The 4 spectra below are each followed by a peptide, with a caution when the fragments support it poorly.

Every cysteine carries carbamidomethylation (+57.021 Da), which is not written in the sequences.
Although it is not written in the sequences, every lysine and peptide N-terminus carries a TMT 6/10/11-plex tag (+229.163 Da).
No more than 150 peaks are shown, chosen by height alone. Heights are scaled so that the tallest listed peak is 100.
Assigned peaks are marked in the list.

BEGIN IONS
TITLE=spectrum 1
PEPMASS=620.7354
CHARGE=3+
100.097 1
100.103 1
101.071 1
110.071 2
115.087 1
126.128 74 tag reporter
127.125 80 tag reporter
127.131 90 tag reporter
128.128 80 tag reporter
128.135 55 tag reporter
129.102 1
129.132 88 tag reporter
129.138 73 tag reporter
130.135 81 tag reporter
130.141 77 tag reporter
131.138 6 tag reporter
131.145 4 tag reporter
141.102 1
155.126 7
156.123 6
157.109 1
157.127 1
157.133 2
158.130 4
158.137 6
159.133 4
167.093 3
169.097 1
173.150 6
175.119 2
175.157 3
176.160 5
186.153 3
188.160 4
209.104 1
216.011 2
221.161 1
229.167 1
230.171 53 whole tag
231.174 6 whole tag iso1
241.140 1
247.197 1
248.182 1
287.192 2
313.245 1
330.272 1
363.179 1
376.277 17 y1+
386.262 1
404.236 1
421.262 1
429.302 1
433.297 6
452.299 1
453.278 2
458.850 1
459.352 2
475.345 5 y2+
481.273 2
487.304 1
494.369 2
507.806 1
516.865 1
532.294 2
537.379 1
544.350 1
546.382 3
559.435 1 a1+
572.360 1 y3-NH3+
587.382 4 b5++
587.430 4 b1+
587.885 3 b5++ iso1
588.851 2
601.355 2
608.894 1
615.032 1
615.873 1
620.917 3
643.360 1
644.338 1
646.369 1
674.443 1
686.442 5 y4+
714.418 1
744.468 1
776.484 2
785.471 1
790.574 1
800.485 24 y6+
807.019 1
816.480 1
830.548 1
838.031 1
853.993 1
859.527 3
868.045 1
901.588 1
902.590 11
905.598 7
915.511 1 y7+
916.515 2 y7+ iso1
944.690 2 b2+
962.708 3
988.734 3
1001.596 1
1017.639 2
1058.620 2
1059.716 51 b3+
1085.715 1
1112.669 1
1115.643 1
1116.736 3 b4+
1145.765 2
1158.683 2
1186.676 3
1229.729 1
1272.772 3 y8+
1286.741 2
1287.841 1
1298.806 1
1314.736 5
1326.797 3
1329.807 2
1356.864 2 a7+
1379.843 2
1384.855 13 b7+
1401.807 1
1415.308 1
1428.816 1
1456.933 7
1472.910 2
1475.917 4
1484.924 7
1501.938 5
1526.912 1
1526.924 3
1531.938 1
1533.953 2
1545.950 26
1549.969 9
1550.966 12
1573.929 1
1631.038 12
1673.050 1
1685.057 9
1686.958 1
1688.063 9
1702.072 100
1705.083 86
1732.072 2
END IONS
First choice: KKDGGPNVK selected as M+1
Assignment confidence: very strong
Also possible: nothing close

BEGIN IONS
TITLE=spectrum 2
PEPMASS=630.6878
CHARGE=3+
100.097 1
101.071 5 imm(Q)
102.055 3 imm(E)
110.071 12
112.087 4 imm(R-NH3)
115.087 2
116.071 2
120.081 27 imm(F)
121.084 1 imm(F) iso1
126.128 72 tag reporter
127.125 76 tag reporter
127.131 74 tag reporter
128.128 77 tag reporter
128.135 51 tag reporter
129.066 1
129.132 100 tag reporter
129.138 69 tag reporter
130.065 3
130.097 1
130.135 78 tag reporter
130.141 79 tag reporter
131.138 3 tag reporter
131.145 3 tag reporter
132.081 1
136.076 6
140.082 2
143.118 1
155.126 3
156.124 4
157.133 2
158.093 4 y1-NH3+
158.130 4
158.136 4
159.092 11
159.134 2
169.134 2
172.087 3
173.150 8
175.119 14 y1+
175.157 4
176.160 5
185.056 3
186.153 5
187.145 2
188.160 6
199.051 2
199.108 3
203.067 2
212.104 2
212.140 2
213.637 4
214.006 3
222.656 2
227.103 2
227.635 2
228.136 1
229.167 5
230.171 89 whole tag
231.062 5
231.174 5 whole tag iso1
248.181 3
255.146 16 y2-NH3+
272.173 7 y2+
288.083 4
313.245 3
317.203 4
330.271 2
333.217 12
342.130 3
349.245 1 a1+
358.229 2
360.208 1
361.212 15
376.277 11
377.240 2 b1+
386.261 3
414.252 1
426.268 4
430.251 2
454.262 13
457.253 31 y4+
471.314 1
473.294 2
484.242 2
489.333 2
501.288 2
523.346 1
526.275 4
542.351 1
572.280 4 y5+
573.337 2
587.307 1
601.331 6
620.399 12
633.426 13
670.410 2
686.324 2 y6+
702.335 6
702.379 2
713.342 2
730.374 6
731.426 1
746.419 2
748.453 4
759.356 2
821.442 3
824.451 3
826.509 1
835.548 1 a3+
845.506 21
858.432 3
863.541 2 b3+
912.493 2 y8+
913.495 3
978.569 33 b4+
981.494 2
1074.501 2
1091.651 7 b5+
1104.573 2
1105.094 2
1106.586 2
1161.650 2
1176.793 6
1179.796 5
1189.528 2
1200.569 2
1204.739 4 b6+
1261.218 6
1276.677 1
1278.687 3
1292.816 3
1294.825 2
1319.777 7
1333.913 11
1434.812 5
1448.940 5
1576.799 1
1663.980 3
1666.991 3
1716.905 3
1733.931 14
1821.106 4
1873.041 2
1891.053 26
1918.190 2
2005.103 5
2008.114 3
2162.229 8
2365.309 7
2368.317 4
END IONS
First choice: FKEDLLNN(deam)GQPR
Assignment confidence: very strong
Also possible: nothing close

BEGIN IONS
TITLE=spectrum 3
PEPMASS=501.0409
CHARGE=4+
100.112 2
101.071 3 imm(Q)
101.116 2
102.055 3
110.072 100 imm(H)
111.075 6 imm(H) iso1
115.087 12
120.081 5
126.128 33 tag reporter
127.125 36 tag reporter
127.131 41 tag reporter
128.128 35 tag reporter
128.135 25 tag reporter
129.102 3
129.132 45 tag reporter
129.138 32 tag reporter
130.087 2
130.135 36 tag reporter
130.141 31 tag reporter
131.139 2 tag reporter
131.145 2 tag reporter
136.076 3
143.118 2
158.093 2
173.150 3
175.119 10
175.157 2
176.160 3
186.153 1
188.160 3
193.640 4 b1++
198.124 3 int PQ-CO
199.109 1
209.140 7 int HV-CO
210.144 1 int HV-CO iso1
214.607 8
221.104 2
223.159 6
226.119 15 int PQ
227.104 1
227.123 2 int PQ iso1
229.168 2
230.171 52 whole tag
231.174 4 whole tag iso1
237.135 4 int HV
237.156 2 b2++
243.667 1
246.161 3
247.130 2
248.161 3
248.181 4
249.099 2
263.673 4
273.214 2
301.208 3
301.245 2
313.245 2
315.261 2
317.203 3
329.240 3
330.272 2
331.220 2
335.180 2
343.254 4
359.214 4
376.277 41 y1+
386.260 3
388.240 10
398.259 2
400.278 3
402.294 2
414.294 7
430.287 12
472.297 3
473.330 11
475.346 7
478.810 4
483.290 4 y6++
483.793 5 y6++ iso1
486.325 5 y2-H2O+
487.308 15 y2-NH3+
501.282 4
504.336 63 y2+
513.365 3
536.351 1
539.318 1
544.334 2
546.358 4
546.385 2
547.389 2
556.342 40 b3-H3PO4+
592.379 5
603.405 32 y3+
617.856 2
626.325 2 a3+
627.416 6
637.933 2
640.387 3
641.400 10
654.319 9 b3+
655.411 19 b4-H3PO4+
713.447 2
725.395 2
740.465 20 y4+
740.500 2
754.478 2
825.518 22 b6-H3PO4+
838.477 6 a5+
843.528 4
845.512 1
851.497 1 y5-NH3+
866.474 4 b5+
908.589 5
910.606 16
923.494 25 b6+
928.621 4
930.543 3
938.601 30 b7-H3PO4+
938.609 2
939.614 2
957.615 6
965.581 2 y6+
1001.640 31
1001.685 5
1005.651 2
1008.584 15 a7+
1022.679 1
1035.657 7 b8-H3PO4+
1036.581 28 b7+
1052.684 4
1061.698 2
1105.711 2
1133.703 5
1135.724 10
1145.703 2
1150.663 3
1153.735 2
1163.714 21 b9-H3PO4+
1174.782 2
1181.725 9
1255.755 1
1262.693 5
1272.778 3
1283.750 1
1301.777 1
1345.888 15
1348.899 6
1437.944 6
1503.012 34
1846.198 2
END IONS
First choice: RST(ph)VLGLPQHVQK
Assignment confidence: moderate
Also possible: RS(ph)TVLGLPQHVQK (very weak)
The site of the modification is ambiguous.

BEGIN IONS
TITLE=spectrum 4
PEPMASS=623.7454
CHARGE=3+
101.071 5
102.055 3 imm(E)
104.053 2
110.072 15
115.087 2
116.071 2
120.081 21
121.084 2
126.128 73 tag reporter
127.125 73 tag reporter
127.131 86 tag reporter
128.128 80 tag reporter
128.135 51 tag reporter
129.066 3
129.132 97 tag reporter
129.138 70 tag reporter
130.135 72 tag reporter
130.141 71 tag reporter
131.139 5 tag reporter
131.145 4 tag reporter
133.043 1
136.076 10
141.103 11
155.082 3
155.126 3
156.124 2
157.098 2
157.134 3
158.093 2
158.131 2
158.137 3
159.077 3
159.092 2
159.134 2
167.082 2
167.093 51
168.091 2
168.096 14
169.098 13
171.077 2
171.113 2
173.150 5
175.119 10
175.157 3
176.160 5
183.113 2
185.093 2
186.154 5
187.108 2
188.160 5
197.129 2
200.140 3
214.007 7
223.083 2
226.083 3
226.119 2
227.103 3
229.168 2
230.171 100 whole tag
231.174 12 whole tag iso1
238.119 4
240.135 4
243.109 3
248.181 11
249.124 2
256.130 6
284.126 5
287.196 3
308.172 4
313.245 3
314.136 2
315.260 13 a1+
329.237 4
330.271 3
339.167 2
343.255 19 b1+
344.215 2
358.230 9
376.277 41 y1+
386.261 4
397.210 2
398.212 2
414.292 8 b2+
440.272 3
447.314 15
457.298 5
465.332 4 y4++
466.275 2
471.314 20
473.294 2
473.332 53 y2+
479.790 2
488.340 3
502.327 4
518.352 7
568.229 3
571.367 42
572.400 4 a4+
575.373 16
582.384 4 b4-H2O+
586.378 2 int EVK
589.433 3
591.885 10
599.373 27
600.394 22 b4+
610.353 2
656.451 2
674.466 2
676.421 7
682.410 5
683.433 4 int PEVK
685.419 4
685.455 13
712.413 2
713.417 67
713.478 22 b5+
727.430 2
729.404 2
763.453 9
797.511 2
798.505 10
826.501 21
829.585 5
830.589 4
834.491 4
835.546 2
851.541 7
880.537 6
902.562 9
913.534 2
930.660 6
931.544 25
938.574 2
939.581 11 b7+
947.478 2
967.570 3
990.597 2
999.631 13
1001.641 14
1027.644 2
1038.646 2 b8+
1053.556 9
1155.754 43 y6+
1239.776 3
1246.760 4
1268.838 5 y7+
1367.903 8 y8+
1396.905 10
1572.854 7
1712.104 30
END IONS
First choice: LASVLPEVKPK selected as M+1
Assignment confidence: very strong
Also possible: nothing close

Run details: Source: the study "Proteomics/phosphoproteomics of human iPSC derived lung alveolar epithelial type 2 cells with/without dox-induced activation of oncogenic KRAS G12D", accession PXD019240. Material from Homo sapiens was analysed. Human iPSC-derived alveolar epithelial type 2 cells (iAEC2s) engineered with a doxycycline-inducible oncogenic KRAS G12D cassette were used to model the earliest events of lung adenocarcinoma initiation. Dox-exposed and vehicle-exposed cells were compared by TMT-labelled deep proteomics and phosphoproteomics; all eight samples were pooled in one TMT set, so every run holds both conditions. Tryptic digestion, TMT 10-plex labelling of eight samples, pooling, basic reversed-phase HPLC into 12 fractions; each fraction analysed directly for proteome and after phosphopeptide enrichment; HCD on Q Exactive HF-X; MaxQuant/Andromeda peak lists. The enzyme used for digestion was trypsin. Spectra were acquired on Q Exactive HF-X. The peak lists were processed by MaxQuant, which moves fragments of known charge to their 1+ m/z.